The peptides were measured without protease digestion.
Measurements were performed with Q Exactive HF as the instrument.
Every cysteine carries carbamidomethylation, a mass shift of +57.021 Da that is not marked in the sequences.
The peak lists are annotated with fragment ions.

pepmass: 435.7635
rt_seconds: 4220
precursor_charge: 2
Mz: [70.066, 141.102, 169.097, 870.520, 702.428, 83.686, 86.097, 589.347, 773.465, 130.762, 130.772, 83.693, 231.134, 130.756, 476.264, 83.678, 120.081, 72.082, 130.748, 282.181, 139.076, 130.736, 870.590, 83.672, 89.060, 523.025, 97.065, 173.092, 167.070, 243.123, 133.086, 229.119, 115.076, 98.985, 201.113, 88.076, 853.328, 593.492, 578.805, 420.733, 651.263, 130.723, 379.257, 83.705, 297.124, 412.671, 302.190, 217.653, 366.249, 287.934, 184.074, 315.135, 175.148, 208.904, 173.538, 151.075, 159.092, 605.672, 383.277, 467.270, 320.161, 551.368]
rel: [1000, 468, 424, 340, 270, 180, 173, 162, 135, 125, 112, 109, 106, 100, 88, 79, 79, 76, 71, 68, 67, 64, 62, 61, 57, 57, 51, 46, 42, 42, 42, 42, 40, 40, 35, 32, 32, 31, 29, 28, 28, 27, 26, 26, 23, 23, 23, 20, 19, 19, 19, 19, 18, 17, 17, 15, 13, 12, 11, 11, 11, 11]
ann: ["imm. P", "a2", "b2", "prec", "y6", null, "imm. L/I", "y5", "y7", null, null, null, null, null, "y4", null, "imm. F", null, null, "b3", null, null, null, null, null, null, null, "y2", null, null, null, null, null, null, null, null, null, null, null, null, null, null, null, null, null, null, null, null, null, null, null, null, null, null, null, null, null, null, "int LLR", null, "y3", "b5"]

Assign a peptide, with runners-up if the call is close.
PALLRFGP, 99%

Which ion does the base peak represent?
m/z 70.066, ion imm. P, the immonium ion of proline.

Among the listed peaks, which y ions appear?
y2, y3, y4, y5, y6 and y7.